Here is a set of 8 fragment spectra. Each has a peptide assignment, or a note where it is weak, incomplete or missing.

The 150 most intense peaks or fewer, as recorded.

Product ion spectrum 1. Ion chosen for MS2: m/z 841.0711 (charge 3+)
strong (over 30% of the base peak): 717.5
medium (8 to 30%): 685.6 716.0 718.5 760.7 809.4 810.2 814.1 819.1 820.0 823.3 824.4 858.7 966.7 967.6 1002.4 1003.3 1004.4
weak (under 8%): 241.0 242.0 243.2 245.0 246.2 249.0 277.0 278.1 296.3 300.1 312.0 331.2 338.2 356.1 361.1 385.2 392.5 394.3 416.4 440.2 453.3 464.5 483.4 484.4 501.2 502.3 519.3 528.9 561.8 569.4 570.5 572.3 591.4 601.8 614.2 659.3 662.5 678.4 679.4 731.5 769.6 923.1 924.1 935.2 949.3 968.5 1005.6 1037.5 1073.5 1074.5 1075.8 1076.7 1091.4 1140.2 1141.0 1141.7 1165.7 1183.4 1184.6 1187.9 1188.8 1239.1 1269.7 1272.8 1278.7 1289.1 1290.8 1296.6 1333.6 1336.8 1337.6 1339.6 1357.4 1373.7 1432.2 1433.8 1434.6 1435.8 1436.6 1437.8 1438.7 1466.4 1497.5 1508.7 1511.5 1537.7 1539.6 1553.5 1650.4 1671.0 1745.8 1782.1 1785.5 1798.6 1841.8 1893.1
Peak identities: 1165.7 [y10] | 716.0 [y13++ +PPA] | 858.7 [y15++ +ER] | 923.1 [y16++ +E] | 1002.4 [y18++ +AS] | 1075.8 [y19++ +M[+15.9949]] | 717.5 [y19+++] | 1140.2 [y20++ +E] | 760.7 [y20+++] | 935.2 [b8] | 1091.4 [b9 +R] | 501.2 [b4-H2O] | 572.3 [b5-H2O] | 659.3 [b6-H2O] | 1073.5 [b9-H2O] | 966.7 [y17++ or y8]
Peptide call: EIEM[+15.9949]ASEERPPAQALEIM[+31.9898]MGLK (45%) or EIEM[+15.9949]ASEERPPAQALEIMM[+31.9898]GLK (35%)
The fragments leave the site open.
From protein: Microtubule-associated protein 4 (MAP4, P27816); Taxon: Homo sapiens

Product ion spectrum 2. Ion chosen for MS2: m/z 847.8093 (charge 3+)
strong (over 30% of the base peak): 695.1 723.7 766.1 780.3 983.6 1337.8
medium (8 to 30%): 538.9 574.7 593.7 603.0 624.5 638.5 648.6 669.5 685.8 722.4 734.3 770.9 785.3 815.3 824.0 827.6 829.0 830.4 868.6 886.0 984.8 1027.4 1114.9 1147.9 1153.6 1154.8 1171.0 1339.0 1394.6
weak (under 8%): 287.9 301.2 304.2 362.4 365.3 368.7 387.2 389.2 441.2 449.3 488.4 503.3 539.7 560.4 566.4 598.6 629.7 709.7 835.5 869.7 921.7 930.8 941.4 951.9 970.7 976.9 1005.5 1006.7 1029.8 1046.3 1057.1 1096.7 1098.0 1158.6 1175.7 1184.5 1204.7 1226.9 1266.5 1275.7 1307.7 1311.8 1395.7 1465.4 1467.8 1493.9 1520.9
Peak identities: 488.4 [y4] | 983.6 [y9] | 1096.7 [y10 +L] | 1153.6 [y11 +G] | 1337.8 [y13 +AL] | 1394.6 [y14 +G] | 1114.9 [y22++] | 1005.5 [b8] | 503.3 [b8++] | 538.9 [b9++ +A] | 574.7 [b10++ +A] | 1204.7 [b11 +G] | 603.0 [b11++] | 1275.7 [b12 +A] | 638.5 [b12++] | 695.1 [b13++ +L] | 723.7 [b14++ +G] | 780.3 [b15++ +L] | 886.0 [b17++ +PD] | 1027.4 [b20++ +LVA] | 1184.5 [b23++ +VLT] | 722.4 [b6-H2O] | 770.9 [b15-H2O++] | 669.5 [y13++ or b5] | 685.8 [b13-H2O++ or b20+++] | 868.6 [b7 or y8-H2O] | 984.8 [y9 isotope] | 1154.8 [y11 isotope] | 1339.0 [y13 isotope] | 1395.7 [y14 isotope]
Peptide call: [+42.0106]-RDELLAQHAAGALGLPDLVAVLTR (80%)

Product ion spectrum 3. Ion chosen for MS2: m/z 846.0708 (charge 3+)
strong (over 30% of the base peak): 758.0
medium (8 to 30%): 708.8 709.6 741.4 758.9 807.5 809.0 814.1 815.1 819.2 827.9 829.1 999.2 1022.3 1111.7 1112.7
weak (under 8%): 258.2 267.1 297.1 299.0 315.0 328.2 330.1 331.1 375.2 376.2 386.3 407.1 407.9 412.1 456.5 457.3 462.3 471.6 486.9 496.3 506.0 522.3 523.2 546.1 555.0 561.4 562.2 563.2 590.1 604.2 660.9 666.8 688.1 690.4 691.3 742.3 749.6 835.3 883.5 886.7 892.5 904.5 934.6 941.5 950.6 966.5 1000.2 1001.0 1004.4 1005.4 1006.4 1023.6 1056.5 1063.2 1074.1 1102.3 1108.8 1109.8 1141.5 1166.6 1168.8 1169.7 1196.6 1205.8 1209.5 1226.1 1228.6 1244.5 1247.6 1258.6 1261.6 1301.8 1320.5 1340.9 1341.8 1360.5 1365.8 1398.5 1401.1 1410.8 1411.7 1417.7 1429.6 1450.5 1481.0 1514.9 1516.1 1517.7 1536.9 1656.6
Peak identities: no assignments
Peptide call: no confident match

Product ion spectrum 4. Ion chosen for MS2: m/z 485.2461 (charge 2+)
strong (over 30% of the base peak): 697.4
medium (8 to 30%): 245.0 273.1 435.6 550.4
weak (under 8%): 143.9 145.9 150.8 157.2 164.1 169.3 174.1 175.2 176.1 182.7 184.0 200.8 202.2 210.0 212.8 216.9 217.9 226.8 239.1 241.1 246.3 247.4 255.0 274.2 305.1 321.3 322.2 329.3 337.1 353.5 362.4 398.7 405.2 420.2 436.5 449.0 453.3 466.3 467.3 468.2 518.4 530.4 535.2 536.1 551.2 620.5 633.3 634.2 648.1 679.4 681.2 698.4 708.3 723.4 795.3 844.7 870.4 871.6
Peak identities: 550.4 [y4] | 697.4 [y5 +F] | 273.1 [b2 +[+26.0157]-VF] | 245.0 [a2] | 698.4 [y5 isotope]
Peptide call: [+26.0157]-VFFDLM[+15.9949]R (80%)

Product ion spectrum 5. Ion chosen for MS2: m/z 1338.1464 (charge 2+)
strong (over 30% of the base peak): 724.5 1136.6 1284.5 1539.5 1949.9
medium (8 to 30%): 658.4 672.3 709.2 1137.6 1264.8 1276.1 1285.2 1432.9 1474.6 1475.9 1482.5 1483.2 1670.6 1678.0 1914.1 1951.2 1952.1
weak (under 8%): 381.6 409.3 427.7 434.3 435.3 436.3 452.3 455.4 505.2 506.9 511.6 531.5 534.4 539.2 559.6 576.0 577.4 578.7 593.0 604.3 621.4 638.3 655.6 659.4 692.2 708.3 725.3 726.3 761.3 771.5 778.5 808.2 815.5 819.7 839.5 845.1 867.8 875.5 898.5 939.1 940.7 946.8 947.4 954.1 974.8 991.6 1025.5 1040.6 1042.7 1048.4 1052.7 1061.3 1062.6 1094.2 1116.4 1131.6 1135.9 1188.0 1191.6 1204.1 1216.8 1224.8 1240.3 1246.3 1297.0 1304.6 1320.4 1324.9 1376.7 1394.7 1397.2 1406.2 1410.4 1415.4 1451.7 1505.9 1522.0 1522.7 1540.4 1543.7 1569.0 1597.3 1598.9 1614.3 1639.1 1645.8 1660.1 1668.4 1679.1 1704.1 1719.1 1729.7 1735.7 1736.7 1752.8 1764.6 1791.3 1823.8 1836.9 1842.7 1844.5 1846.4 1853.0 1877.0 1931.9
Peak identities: 724.5 [y6] | 1136.6 [y10] | 1264.8 [y11 +Q] | 1853.0 [y16] | 1949.9 [y17 +P] | 1131.6 [y21++] | 726.3 [b8] | 1025.5 [b11 +PTT] | 1539.5 [b15] | 1836.9 [b18 +PVT] | 1931.9 [y17-H2O] | 539.2 [b6-NH3] | 638.3 [b7-NH3] | 708.3 [b8-H2O] | 709.2 [b8-NH3] | 1394.7 [b14-NH3] | 1522.7 [b15-NH3] | 1137.6 [y10 isotope] | 1540.4 [b15 isotope]
Peptide call: ANNNAAVAPTTC[+57.0215]P[+15.9949]LQPVTDPFAFSR (30%)

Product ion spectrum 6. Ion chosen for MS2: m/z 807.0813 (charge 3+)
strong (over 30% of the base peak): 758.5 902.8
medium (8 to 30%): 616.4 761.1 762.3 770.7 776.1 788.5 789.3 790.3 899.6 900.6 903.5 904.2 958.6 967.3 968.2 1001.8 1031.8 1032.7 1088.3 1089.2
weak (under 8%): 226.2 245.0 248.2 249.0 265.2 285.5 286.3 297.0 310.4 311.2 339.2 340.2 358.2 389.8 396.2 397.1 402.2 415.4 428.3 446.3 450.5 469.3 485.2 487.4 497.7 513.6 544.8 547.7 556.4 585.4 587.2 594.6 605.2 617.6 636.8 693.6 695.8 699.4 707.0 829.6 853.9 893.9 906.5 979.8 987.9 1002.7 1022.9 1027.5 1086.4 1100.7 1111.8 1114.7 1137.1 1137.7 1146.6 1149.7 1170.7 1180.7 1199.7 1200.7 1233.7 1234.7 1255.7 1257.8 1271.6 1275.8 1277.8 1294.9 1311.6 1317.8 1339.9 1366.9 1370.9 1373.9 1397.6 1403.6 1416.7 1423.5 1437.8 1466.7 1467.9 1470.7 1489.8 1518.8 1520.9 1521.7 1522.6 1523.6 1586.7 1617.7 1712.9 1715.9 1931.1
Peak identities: 446.3 [y4] | 899.6 [y9] | 450.5 [y9++] | 902.8 [y17++] | 967.3 [y18++ +E] | 1031.8 [y19++ +E] | 1088.3 [y20++ +L] | 758.5 [y21+++ +P] | 245.0 [b2 +FP] | 358.2 [b3 +L] | 487.4 [b4 +E] | 616.4 [b5 +E] | 770.7 [b7 +PG] | 1233.7 [b11] | 1520.9 [b13 +PW[+3.9949]] | 761.1 [b13++] | 428.3 [y4-H2O] | 340.2 [b3-H2O] | 469.3 [b4-H2O]
Peptide call: FPLEEPGPRPLPW[+3.9949]PPGSDEVAK (85%)
Theoretical neutral mass: 2418.2220 Da; From protein: Protein PRRC2A (PRRC2A, P48634); Taxon: Homo sapiens

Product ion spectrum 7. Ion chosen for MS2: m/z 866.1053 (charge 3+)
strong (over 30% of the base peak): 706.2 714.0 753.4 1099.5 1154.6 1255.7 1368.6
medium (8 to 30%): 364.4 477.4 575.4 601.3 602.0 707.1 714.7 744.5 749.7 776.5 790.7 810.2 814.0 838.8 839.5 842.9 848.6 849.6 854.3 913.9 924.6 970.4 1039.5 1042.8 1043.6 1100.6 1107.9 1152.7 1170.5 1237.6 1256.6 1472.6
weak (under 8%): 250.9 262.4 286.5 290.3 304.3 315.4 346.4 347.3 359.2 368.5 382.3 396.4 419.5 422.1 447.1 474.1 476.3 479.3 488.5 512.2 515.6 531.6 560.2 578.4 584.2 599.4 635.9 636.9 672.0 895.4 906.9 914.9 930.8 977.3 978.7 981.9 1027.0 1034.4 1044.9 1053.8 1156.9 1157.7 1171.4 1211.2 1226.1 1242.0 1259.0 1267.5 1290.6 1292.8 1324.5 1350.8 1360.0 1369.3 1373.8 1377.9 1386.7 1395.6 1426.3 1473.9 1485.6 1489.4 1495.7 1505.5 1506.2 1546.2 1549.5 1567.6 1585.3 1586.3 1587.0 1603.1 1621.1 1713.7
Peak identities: 601.3 [y9++] | 636.9 [y10++ +A] | 714.0 [y12++ +PG] | 749.7 [y13++ +A] | 814.0 [y14++ +E] | 913.9 [y16++ +AE] | 978.7 [y17++ +E] | 1042.8 [y18++ +E] | 512.2 [b5] | 970.4 [b9] | 1170.5 [b11 +EA] | 1267.5 [b12 +P] | 1324.5 [b13 +G] | 1395.6 [b14 +A] | 776.5 [b15++ +R] | 1255.7 [y10-NH3] | 1152.7 [b11-H2O] | 1099.5 [b10 or y19++] | 1171.4 [b11 isotope] | 1256.6 [y10-NH3 isotope]
Peptide call: LTAIIEEAEEAPGARPQLQDAW[+31.9898]R (85%)
Theoretical neutral mass: 2595.2929 Da; From protein: Epiplakin (EPPK1, P58107); Taxon: Homo sapiens

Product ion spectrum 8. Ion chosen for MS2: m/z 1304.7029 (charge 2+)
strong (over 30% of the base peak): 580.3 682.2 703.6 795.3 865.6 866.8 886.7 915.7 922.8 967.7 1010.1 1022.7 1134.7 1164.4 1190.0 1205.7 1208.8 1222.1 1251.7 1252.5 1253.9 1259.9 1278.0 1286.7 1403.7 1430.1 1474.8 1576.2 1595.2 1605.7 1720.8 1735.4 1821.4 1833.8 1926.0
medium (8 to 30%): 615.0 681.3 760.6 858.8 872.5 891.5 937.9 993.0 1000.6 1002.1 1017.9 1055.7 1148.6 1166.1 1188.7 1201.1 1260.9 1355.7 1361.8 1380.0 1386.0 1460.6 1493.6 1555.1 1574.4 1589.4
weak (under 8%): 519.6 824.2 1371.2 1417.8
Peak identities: 872.5 [y7] | 1148.6 [y9 +FE] | 1403.7 [y12 +PGT] | 1474.8 [y13 +A] | 580.3 [b5] | 1134.7 [b10] | 1205.7 [b11 +A] | 891.5 [y16-H2O++] | 1188.7 [b11-NH3]
Peptide call: [+26.0157]-INNVIDNLIVAPGTFEVQIEEVR (40%)

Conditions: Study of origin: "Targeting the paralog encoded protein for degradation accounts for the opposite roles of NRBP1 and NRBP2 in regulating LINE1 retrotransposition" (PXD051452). The sample analysed here came from Homo sapiens. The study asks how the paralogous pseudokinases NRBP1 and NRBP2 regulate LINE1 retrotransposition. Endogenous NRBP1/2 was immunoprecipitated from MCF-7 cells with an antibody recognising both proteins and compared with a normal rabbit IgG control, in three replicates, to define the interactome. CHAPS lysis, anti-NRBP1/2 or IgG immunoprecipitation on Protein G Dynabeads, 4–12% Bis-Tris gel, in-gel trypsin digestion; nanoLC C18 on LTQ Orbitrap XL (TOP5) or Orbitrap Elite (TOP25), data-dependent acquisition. Digestion enzyme: trypsin. Fragments were measured at unit resolution, so match them within 0.5 m/z.